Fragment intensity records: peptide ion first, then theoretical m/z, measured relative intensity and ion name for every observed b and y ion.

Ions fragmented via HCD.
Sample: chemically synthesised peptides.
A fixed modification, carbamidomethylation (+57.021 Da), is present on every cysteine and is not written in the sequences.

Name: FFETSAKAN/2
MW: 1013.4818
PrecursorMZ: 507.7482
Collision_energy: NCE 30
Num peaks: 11
133.061 54 y1
204.098 7 y2
295.144 64 b2
332.193 22 y3
403.230 17 y4
424.187 12 b3
434.214 4 y8^2
490.262 39 y5
591.310 63 y6
720.352 100 y7
867.421 21 y8

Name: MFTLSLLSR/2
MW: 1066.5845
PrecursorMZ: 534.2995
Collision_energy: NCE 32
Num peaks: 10
175.119 6 y1
262.151 5 y2
279.116 19 b2
375.235 9 y3
380.164 12 b3
488.319 11 y4
575.351 53 y5
688.435 32 y6
789.483 100 y7
936.551 26 y8

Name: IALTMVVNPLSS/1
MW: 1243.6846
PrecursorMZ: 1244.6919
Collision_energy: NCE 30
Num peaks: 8
185.128 18 b2
399.260 25 b4
403.219 100 y4
517.262 25 y5
530.301 66 b5
629.369 98 b6
728.438 44 b7
842.480 22 b8

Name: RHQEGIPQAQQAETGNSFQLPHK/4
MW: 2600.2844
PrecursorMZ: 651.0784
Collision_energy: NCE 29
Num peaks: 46
147.113 5 y1
211.617 2 b3^2
276.138 4 b4^2
284.172 3 y2
294.167 3 b2
304.649 21 b5^2
361.191 10 b6^2
381.224 31 y3
385.221 2 y6^2
409.717 4 b7^2
425.218 10 b11^3
428.737 4 y7^2
473.746 14 b8^2
485.759 3 y8^2
494.309 8 y4
509.265 8 b9^2
514.270 3 y9^2
551.268 4 b4
564.793 7 y10^2
573.294 7 b10^2
608.290 28 b5
622.367 4 y5
627.646 13 y17^3
629.315 4 y11^2
637.323 7 b11^2
664.833 6 y12^2
665.341 3 y18^3
672.842 3 b12^2
721.374 100 b6
728.863 5 y13^2
737.363 4 b13^2
769.436 7 y6
828.410 7 y15^2
856.468 10 y7
873.419 2 b16^2
892.440 2 y16^2
916.935 2 b17^2
940.966 21 y17^2
946.485 6 b8
970.510 5 y8
1017.522 4 b9
1027.532 10 y9
1128.580 11 y10
1145.581 2 b10
1257.622 3 y11
1328.659 3 y12

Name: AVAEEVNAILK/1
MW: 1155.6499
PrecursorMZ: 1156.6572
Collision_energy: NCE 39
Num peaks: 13
147.113 34 y1
171.113 98 b2
242.150 79 b3
260.197 62 y2
371.193 81 b4
373.281 15 y3
444.318 31 y4
500.235 100 b5
558.361 27 y5
599.304 28 b6
657.429 12 y6
713.346 21 b7
784.384 52 b8

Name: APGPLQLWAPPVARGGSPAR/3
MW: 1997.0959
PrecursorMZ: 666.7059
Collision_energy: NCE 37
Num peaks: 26
169.097 10 b2
175.119 22 y1
226.119 8 b3
323.171 4 b4
343.209 4 y3
386.215 2 y8^2
436.255 5 b5
484.275 4 y10^2
532.802 72 y11^2
544.284 9 y6
564.314 4 b6
568.320 56 y12^2
661.360 100 y13^2
677.398 3 b7
700.385 1 y7
717.902 71 y14^2
781.931 42 y15^2
838.473 17 y16^2
863.477 4 b8
887.000 14 y17^2
915.510 35 y18^2
934.515 2 b9
964.037 2 y19^2
967.543 2 y10
1064.596 6 y11
1321.712 1 y13

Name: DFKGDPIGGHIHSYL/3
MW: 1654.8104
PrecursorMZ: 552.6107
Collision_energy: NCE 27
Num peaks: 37
132.102 36 y1
263.103 10 b2
282.127 2 b5^2
295.165 41 y2
330.653 21 b6^2
382.197 7 y3
385.203 9 y6^2
387.195 2 b7^2
391.198 9 b3
413.714 11 y7^2
415.706 3 b8^2
442.225 25 y8^2
444.217 3 b9^2
448.219 15 b4
512.746 11 b10^2
519.256 18 y4
547.293 100 y10^2
563.246 97 b5
569.288 6 b11^2
604.807 5 y11^2
632.340 12 y5
633.317 48 y12^2
637.817 48 b12^2
660.299 67 b6
681.333 90 b13^2
697.365 40 y13^2
762.865 27 b14^2
769.399 6 y6
773.383 12 b7
826.421 8 y7
830.404 4 b8
883.442 79 y8
887.426 5 b9
996.526 4 y9
1024.485 2 b10
1093.579 3 y10
1137.569 7 b11

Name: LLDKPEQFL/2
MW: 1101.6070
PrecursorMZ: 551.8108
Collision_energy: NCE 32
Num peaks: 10
132.102 32 y1
227.175 41 b2
279.170 59 y2
633.324 51 y5
696.393 13 b6
761.419 15 y6
824.451 65 b7
876.446 100 y7
971.520 23 b8
989.530 35 y8

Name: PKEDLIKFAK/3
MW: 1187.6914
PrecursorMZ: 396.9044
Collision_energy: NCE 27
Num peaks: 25
147.113 47 y1
218.150 30 y2
226.155 22 b2
235.616 13 b4^2
247.160 8 y4^2
292.158 11 b5^2
303.702 8 y5^2
355.198 9 b3
360.244 23 y6^2
365.218 72 y3
412.747 4 b7^2
417.758 5 y7^2
470.225 40 b4
482.279 34 y8^2
486.282 15 b8^2
493.313 100 y4
521.800 11 b9^2
546.327 94 y9^2
583.309 57 b5
606.397 32 y5
696.393 26 b6
719.481 10 y6
824.488 5 b7
834.508 17 y7
963.551 18 y8

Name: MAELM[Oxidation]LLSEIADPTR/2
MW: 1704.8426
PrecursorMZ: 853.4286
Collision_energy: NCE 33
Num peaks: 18
175.119 10 y1
203.085 12 b2
276.167 2 y2
332.127 26 b3
373.219 100 y3
445.212 7 b4
488.246 16 y4
559.283 17 y5
592.247 13 b5
672.367 18 y6
705.331 11 b6
801.410 17 y7
818.415 5 b7
888.442 68 y8
1001.526 48 y9
1114.610 37 y10
1261.646 10 y11
1374.730 4 y12